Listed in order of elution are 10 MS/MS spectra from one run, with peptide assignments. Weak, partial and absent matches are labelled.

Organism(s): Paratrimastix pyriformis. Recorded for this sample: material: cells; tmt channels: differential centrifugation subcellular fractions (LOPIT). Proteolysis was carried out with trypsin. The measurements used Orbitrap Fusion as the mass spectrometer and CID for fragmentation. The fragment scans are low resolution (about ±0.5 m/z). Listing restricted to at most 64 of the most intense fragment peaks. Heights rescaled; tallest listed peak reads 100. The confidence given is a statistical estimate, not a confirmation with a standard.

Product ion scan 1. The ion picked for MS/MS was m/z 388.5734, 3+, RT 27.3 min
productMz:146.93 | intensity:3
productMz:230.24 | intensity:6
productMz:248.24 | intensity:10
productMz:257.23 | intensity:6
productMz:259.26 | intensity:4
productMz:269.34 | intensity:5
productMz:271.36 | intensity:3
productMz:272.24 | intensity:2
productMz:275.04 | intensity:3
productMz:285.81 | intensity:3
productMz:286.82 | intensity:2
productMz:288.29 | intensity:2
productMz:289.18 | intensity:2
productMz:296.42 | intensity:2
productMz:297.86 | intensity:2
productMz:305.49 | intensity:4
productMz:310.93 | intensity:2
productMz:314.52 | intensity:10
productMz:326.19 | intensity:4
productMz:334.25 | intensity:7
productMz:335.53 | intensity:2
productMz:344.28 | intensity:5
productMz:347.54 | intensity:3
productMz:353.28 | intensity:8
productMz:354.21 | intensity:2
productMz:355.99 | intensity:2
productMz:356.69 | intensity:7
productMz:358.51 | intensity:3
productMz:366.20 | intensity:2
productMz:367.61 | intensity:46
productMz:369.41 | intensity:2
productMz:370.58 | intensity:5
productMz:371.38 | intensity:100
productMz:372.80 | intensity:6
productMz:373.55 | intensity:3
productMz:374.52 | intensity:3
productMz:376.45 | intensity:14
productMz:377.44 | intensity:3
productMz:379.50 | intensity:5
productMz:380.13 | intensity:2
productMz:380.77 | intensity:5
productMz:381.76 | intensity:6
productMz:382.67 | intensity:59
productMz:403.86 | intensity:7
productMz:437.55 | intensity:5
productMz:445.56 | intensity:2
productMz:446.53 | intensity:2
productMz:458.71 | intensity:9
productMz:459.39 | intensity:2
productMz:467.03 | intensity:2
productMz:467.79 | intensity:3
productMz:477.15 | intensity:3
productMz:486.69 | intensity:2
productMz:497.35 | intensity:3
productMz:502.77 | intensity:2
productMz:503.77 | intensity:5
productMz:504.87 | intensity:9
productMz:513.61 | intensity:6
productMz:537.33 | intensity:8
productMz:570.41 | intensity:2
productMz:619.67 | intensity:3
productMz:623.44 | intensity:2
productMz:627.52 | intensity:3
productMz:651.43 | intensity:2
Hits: {"[TMT6plex]-GIHGGHK[TMT6plex]": 0.75}
Ions assigned: 314.52 (y4^2), 376.45 (y1), 377.44 (y1 M+1), 513.61 (y2), 570.41 (y3), 627.52 (y4), 651.43 (b5)

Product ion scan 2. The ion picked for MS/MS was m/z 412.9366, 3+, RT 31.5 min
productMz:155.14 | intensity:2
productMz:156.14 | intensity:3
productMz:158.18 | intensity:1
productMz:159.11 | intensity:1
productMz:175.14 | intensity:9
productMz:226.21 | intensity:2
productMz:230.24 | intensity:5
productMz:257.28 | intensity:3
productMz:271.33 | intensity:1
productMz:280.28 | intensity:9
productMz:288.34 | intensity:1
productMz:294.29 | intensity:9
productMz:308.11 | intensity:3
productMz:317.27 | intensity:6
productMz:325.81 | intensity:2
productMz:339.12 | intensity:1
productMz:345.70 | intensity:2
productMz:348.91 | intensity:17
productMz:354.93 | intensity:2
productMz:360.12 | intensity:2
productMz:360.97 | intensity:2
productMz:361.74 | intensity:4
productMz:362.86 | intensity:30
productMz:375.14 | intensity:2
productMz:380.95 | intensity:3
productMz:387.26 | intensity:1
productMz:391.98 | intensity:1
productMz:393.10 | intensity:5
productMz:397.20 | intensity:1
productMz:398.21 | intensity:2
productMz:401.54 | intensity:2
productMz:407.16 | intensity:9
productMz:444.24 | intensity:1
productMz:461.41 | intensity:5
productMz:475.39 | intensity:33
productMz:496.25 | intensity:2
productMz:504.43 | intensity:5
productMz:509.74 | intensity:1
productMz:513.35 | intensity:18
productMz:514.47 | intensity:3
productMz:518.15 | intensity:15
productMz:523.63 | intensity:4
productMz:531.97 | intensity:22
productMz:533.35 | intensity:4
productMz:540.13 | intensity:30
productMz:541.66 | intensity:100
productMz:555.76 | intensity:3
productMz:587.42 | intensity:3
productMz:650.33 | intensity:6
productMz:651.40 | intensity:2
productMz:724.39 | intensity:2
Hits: {"[TMT6plex]-K[TMT6plex]HGPALR": 0.40}
Ions assigned: 175.14 (y1), 257.28 (y5^2), 294.29 (b1^2), 325.81 (y6^2), 362.86 (b2^2), 407.16 (prec-18^3), 475.39 (b5^2), 513.35 (y5), 514.47 (y5 M+1), 531.97 (b6^2), 587.42 (b1), 650.33 (y6), 651.40 (y6 M+1)

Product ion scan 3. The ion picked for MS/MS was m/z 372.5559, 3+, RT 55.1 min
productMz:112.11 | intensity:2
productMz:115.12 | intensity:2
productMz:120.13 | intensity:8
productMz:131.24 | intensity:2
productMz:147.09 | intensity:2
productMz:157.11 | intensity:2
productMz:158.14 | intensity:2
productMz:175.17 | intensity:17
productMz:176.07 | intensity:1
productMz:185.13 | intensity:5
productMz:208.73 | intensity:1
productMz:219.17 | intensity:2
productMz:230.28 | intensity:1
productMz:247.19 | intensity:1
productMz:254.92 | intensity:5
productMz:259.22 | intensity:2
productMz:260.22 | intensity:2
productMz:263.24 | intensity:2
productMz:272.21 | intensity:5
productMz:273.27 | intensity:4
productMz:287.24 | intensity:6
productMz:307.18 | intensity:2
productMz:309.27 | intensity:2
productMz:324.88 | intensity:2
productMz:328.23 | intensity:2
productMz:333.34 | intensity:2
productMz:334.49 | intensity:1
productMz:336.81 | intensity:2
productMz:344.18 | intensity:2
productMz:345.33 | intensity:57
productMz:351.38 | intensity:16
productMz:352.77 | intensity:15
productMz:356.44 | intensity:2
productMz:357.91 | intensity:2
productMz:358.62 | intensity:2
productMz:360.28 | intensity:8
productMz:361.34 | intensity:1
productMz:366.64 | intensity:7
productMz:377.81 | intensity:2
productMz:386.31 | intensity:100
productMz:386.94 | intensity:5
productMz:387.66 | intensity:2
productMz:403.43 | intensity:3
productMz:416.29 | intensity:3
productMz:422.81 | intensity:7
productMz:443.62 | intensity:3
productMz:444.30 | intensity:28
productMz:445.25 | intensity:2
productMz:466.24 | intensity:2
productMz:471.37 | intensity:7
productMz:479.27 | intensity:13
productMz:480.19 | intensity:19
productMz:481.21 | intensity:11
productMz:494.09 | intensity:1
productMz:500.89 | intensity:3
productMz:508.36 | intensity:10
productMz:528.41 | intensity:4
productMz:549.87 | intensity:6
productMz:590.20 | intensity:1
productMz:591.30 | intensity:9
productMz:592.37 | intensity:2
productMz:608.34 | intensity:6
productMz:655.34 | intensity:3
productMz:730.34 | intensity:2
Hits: {"[TMT6plex]-DVFRPPR": 0.90}
Calculated mass: 1114.6450 Da
Order not shown by the fragments: none
Ions assigned: 120.13 (F immonium), 175.17 (y1), 185.13 (y3^2), 272.21 (y2), 345.33 (b1), 386.31 (y6^2), 416.29 (a2), 422.81 (b5^2), 444.30 (b2), 445.25 (b2 M+1), 471.37 (b6^2), 508.36 (y4-17), 591.30 (b3), 592.37 (b3 M+1)

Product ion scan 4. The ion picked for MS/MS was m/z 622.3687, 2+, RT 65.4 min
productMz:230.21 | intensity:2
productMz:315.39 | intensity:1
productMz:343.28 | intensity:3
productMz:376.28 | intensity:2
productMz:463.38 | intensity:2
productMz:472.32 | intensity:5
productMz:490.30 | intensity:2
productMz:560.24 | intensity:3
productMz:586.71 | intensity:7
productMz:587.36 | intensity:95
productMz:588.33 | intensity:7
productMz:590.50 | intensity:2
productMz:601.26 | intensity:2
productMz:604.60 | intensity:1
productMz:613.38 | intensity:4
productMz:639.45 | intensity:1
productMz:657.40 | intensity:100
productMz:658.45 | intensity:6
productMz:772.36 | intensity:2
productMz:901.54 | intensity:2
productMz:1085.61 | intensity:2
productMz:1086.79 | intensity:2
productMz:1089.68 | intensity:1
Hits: {"[TMT6plex]-IEDPPSK[TMT6plex]": 0.98}
Calculated mass: 1242.7225 Da
Species: Paratrimastix pyriformis
Order not shown by the fragments: none
Ions assigned: 343.28 (b1), 376.28 (y1), 463.38 (y2), 472.32 (b2), 560.24 (y3), 587.36 (b3), 588.33 (b3 M+1), 613.38 (prec-18^2), 639.45 (y4-18), 657.40 (y4), 658.45 (y4 M+1), 772.36 (y5)

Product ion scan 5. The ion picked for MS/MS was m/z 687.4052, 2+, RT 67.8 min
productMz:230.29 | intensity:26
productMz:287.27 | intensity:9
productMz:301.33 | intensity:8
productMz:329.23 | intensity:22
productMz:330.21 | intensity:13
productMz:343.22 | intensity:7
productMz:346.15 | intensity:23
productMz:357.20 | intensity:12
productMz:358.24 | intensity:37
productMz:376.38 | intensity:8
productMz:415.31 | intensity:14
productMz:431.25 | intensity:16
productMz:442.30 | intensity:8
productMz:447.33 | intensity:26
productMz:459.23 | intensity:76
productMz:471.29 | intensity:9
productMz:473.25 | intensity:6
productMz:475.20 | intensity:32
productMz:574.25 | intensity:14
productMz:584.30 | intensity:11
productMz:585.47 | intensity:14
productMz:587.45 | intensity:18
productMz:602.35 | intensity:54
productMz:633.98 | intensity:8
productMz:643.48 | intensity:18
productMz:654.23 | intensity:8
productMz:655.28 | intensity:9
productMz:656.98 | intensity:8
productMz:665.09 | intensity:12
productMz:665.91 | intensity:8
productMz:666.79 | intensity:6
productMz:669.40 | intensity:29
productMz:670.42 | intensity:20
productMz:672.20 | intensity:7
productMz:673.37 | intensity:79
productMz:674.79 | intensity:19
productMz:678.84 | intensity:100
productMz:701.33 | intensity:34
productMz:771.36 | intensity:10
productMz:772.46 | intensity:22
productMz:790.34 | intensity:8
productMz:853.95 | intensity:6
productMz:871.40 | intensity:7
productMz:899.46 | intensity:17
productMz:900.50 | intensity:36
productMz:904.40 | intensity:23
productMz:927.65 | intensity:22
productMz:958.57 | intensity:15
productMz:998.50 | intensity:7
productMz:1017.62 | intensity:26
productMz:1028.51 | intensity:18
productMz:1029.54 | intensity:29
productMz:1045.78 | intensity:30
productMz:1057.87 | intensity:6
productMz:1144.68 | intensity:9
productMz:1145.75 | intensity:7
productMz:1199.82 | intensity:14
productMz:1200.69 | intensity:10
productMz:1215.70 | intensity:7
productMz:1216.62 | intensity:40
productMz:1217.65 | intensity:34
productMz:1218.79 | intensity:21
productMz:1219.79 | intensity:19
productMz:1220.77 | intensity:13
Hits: {"[TMT6plex]-VSGEVPEAK[TMT6plex]": 0.95}
Calculated mass: 1372.7968 Da
Species: Paratrimastix pyriformis
Order not shown by the fragments: P6-E7
Ions assigned: 301.33 (a1), 329.23 (b1), 358.24 (y1-18), 376.38 (y1), 447.33 (y2), 473.25 (b3), 584.30 (b4-18), 602.35 (b4), 673.37 (y4), 678.84 (prec-18^2), 701.33 (b5), 772.46 (y5), 899.46 (a7), 958.57 (y7), 998.50 (b8), 1028.51 (y8-17)

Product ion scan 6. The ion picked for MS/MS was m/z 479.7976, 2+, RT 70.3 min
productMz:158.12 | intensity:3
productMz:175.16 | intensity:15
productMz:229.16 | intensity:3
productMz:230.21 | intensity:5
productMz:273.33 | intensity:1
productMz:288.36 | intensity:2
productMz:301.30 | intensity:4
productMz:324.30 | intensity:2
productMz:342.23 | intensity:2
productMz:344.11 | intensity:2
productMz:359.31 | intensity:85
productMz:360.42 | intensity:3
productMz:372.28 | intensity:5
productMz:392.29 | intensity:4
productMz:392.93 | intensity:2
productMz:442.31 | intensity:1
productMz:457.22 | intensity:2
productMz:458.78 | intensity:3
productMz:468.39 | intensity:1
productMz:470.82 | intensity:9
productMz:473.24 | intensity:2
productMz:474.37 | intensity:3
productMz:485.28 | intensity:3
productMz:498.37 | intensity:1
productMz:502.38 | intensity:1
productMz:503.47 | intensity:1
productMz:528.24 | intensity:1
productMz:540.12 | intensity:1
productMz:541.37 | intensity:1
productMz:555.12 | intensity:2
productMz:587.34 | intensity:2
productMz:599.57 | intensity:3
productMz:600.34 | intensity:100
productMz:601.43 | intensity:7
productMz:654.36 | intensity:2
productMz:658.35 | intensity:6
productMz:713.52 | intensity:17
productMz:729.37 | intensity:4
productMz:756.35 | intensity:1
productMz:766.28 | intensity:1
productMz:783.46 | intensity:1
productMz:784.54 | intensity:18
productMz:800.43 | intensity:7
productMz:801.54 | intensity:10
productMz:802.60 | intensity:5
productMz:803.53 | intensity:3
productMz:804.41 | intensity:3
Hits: {"[TMT6plex]-AALDLAR": 0.95}
Calculated mass: 957.5810 Da
Species: Paratrimastix pyriformis
Order not shown by the fragments: none
Ions assigned: 158.12 (y1-17), 175.16 (y1), 229.16 (y2-17), 301.30 (b1), 342.23 (y3-17), 359.31 (y3), 360.42 (y3 M+1), 372.28 (b2), 470.82 (prec-18^2), 474.37 (y4), 485.28 (b3), 587.34 (y5), 600.34 (b4), 601.43 (b4 M+1), 658.35 (y6), 713.52 (b5), 784.54 (b6)

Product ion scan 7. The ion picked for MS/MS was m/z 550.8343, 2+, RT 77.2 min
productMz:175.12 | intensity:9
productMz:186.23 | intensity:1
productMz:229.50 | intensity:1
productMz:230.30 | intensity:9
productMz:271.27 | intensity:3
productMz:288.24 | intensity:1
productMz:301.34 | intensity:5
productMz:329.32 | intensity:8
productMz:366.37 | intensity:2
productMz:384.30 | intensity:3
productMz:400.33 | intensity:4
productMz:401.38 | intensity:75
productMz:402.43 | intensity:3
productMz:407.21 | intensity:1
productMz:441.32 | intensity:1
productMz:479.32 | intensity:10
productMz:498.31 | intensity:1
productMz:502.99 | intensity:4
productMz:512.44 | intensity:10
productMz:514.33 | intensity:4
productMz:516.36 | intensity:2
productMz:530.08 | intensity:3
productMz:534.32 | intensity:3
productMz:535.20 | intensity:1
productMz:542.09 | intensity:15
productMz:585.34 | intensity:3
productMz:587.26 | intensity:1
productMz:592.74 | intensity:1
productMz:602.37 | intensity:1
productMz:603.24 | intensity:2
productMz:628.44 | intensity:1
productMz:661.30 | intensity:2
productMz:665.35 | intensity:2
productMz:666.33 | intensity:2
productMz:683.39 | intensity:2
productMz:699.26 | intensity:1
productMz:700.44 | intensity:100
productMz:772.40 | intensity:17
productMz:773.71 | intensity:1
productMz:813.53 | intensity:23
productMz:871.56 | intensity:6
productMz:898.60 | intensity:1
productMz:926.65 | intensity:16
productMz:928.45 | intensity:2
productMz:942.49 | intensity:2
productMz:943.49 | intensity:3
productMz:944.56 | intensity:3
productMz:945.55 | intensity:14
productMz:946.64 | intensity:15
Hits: {"[TMT6plex]-VANADLLR": 0.98}
Calculated mass: 1099.6552 Da
Species: Paratrimastix pyriformis
Order not shown by the fragments: none
Ions assigned: 175.12 (y1), 271.27 (y2-17), 288.24 (y2), 301.34 (a1), 329.32 (b1), 384.30 (y3-17), 400.33 (b2), 401.38 (y3), 402.43 (y3 M+1), 514.33 (b3), 542.09 (prec-18^2), 585.34 (b4), 700.44 (b5), 772.40 (y7), 813.53 (b6), 926.65 (b7)

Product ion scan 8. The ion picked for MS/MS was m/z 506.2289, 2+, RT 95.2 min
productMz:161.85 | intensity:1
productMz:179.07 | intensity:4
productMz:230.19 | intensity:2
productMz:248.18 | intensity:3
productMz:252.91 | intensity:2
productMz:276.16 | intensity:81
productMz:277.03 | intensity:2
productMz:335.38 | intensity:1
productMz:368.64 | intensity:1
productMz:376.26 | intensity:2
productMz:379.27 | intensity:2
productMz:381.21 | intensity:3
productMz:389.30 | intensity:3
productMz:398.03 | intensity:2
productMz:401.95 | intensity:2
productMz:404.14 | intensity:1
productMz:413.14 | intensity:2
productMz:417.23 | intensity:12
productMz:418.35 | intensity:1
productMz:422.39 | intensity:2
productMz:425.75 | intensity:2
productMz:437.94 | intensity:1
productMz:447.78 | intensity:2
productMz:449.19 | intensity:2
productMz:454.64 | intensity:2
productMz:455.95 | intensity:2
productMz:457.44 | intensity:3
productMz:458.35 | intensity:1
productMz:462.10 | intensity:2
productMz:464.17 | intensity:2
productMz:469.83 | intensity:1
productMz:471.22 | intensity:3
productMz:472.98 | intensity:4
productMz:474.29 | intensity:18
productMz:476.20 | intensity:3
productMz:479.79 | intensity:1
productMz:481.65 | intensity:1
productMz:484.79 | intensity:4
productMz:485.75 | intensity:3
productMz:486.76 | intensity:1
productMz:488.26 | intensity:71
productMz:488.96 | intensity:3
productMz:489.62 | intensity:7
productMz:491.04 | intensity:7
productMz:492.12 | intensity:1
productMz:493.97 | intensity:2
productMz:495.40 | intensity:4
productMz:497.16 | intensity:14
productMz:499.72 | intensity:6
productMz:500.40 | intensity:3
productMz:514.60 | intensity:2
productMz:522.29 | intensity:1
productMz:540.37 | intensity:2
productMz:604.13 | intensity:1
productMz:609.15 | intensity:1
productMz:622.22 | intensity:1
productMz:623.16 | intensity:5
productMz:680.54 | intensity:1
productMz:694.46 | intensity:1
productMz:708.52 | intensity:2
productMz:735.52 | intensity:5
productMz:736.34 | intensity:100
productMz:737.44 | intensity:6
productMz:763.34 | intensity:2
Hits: not identified

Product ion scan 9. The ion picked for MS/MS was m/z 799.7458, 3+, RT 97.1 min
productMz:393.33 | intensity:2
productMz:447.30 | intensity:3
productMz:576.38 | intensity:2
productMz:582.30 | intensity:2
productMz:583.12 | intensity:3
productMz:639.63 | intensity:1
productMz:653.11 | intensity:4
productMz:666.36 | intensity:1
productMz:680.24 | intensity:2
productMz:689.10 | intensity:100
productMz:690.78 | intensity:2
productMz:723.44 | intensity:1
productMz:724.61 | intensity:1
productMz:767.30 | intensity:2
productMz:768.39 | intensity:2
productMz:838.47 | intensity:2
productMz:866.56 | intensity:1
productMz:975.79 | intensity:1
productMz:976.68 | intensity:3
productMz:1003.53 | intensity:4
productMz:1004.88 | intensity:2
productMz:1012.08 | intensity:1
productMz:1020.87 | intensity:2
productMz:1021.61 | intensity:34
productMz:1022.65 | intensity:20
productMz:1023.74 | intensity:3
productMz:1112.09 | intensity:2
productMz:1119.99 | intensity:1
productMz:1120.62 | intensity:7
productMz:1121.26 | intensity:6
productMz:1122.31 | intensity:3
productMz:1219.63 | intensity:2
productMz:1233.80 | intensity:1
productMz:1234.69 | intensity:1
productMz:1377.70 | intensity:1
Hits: {"[TMT6plex]-YSWEVNRPDPSNFEAK[TMT6plex]": 0.90}
Calculated mass: 2396.2167 Da
Species: Paratrimastix pyriformis
Order not shown by the fragments: Y1-R7, P8-D9, P10-E14, A15-K16
Ions assigned: 447.30 (y2), 583.12 (b7^2), 689.10 (b9^2), 1021.61 (y7), 1022.65 (y7 M+1)

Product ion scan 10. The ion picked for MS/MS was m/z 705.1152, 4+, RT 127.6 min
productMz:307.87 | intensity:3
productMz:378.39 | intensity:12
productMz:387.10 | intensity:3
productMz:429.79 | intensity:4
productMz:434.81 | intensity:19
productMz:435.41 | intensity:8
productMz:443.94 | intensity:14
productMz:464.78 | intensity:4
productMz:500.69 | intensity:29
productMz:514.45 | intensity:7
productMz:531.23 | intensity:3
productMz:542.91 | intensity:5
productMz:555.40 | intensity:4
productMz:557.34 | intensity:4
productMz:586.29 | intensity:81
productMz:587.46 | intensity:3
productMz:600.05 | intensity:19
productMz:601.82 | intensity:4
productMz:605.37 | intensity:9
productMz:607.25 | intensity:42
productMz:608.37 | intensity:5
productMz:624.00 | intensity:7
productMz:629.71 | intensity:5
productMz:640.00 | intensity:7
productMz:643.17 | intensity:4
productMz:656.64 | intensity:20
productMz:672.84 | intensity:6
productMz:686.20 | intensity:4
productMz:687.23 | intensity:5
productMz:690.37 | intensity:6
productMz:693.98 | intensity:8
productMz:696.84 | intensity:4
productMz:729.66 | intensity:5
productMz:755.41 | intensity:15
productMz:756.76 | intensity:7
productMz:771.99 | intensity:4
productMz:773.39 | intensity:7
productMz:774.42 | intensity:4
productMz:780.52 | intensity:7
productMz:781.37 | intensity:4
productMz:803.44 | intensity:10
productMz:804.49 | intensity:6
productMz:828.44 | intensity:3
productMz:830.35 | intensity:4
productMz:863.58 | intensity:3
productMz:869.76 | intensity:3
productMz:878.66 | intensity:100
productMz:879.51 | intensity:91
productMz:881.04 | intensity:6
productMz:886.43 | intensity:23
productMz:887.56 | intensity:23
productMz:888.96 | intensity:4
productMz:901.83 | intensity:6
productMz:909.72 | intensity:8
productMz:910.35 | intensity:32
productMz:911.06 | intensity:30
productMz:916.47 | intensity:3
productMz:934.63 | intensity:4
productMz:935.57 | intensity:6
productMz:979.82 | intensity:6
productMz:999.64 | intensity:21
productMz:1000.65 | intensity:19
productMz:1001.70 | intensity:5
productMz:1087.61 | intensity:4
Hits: no reliable match